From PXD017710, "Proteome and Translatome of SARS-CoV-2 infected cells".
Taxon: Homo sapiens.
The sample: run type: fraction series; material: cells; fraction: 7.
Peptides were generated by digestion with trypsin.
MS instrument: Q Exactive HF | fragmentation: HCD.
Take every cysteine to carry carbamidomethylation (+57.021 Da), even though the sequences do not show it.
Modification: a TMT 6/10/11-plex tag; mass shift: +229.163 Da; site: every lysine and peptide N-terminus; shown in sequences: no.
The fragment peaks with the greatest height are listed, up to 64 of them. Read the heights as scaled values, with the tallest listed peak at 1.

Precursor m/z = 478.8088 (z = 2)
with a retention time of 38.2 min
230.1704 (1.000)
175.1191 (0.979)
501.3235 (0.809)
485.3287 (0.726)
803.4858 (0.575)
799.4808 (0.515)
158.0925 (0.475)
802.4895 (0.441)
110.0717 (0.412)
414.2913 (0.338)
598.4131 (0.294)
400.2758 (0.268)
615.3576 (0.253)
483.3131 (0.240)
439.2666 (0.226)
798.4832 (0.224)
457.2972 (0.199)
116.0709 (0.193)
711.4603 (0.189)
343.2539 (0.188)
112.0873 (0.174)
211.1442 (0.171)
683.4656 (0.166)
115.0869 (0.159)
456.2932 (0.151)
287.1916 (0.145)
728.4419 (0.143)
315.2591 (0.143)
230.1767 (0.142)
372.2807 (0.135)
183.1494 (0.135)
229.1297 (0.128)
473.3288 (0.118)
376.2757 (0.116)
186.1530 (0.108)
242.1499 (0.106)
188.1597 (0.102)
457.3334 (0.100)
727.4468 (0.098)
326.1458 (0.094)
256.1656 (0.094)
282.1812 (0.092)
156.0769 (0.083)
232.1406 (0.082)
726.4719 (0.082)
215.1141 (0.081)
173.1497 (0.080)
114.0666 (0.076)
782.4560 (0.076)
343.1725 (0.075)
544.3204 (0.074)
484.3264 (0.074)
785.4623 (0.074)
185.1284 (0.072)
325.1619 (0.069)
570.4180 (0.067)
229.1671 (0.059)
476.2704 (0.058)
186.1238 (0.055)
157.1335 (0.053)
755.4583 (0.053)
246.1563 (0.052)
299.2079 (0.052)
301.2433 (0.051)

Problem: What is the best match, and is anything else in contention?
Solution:
- GLTPLAR, probability 95%

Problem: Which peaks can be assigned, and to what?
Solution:
112.0873	Imm-R-17
158.0925	y1-17
175.1191	y1
229.1297	y2-17
230.1704	cleaved tag
246.1563	y2
282.1812	int PLA
287.1916	b1
372.2807	a2
400.2758	b2
439.2666	y4-17
456.2932	y4
473.3288	a3
483.3131	b3-18
501.3235	b3
683.4656	a5
711.4603	b5

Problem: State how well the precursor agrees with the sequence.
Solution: Error +1.3 ppm vs. calculated m/z 478.8082.